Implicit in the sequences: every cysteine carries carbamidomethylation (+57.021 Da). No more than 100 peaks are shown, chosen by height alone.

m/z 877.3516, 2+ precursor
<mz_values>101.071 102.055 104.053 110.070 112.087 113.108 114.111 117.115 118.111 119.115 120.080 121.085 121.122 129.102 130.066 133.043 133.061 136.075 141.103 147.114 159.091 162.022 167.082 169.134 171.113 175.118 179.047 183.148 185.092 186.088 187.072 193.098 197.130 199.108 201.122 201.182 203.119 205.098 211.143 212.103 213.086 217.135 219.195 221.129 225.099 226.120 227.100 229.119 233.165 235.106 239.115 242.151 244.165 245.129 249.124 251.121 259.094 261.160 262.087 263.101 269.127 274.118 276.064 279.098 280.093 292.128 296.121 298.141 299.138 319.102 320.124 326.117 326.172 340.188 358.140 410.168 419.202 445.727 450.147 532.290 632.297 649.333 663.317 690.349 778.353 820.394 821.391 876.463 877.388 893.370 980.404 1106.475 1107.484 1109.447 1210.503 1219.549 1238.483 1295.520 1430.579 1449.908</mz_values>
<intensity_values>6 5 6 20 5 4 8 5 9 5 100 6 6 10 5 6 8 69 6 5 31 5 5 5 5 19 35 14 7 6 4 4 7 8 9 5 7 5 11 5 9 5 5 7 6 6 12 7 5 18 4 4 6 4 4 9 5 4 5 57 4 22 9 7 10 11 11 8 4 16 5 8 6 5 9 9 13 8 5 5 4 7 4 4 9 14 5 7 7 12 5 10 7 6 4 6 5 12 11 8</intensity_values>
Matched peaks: 120.08 [immonium F] | 136.08 [immonium Y] | 419.20 [b3] | 893.37 [b7] | 1295.52 [b11] | 296.12 [y2] | 778.35 [b6] | 133.06 [y1] | 279.10 [y2-NH3] | 104.05 [immonium M] | 121.09 [immonium F iso1] | 1109.45 [b9] | 980.40 [b8] | 1238.48 [b10] | 532.29 [b4] | 112.09 [immonium R-NH3] | 102.06 [immonium E] | 663.32 [b5]
Candidate: RFDLMDDSEEGYYN
Probability: 98%
Modifications: none; Chemical formula: C75H104N18O29S; Theoretical neutral mass: 1752.6937 Da; Precursor error: -2.9 ppm; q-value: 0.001; From protein: Glutathione S-transferase class-mu 28 kDa isozyme (CSKR_104169, A0A3R7DB39); Protein positions: 83-96; Protein's organism: Clonorchis sinensis

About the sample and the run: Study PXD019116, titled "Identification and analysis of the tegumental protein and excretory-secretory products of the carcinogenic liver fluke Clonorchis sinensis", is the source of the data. Organisms in this study: Rattus norvegicus and Clonorchis sinensis. Recorded for this sample: time: adult stage. Proteins were proteolysed with trypsin. Instrument of acquisition: LTQ Orbitrap Elite.